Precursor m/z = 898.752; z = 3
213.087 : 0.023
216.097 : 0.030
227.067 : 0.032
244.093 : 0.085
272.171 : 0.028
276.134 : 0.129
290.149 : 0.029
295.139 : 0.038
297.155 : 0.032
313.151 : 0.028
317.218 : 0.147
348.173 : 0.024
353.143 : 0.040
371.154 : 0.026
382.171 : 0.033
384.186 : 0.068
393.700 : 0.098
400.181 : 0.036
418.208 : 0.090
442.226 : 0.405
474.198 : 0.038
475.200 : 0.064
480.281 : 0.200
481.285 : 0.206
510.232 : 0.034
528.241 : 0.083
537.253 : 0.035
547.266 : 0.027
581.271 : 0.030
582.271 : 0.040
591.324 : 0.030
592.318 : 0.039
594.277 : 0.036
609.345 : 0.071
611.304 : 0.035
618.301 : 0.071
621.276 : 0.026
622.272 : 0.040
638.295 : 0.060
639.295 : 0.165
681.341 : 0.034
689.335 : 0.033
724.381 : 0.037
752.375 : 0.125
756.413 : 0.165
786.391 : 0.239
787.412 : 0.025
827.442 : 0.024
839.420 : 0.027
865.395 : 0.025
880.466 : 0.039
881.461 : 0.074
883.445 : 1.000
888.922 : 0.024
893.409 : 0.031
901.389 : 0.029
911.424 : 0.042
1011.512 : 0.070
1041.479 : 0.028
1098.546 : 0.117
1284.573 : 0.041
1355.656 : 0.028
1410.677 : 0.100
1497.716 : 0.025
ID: DQPDGTSLSPAQSPSQSQPPAAC(pam)TPR
Estimated probability: 0.40
Fragment assignments:
883.445  y8
442.226  y8++
786.391  y7
1098.546  y10
1410.677  y13
393.700  y7++
244.093  b2
528.241  int PSQSQ
618.301  y5
1011.512  y9
384.186  int SPAQ
1284.573  b13
400.181  int QSPS
689.335  y6
297.155  int PAQ
227.067  b2-NH3
216.097  a2
901.389  b9
313.151  a3
272.171  y2
547.266  y4
371.154  int PDGT
1497.716  y14
888.922  y17-NH3++
213.087  int PD

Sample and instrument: Sample source (organism): Mus musculus. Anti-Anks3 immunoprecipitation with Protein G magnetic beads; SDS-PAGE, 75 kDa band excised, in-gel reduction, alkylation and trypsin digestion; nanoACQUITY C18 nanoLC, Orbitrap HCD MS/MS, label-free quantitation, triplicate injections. Experimental condition: strain: Pkd1 flox/flox; Pax8rtTA; TetOCre; material: primary kidney cell culture; extract: anti-Anks3 immunoprecipitate, 75 kDa gel band. Enzyme used for proteolysis: trypsin. Mass spectrometer used: Q Exactive Plus.